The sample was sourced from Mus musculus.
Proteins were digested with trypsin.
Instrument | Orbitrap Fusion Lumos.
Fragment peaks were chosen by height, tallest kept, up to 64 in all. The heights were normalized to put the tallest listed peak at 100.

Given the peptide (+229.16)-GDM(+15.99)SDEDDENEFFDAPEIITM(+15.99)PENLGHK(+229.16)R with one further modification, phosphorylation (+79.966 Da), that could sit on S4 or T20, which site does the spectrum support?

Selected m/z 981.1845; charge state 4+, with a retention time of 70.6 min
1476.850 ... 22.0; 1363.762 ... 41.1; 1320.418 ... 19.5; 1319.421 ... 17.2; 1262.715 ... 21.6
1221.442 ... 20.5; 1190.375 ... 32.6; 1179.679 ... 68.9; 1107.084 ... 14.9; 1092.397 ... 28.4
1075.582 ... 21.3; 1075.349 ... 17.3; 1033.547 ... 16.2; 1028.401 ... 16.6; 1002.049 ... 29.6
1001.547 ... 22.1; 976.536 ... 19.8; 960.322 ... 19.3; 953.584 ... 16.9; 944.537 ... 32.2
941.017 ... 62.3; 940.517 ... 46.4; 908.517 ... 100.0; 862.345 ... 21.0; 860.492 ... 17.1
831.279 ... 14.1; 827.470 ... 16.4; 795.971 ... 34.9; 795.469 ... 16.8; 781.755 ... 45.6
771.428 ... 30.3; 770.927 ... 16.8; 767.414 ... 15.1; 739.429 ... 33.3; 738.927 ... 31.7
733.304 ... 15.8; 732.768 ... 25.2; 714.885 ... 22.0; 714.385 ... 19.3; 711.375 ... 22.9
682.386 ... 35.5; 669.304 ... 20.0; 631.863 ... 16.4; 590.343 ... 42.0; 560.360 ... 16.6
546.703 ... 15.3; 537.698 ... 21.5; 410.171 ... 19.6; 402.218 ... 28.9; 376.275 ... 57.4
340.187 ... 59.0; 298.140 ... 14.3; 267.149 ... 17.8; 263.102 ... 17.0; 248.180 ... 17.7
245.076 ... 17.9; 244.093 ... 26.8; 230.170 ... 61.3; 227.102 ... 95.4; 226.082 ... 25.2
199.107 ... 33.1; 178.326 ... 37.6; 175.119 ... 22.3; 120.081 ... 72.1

The modification is located at S4, i.e. (+229.16)-GDM(+15.99)S(+79.97)DEDDENEFFDAPEIITM(+15.99)PENLGHK(+229.16)R. A fit to y14++ at 940.517, b6 at 960.322 and b8 at 1190.375 is obtained with S4 and not with T20.

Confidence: 99%
Fragment matches:
175.119 → y1
953.584 → y6
1179.679 → y8
590.343 → y8++
714.385 → y10++
770.927 → y11++
827.470 → y12++
940.517 → y14++
1033.547 → y16++
1107.084 → y17++
402.218 → b2
831.279 → b5
960.322 → b6
1075.349 → b7
1190.375 → b8
1319.421 → b9
1262.715 → y9-CH4SO
1363.762 → y10-CH4SO
682.386 → y10-CH4SO++
1476.850 → y11-CH4SO
738.927 → y11-CH4SO++
795.469 → y12-CH4SO++
908.517 → y14-CH4SO++
1001.547 → y16-CH4SO++
733.304 → b5-H3PO4
862.345 → b6-H3PO4
1092.397 → b8-H3PO4
1221.442 → b9-H3PO4
298.140 → internal-APE
340.187 → internal-PEI
410.171 → internal-FFD
120.081 → immonium F
230.170 → intact tag
714.885 → y10++ isotope
739.429 → y11-CH4SO++ isotope
771.428 → y11++ isotope
941.017 → y14++ isotope
1002.049 → y16-CH4SO++ isotope
1320.418 → b9 isotope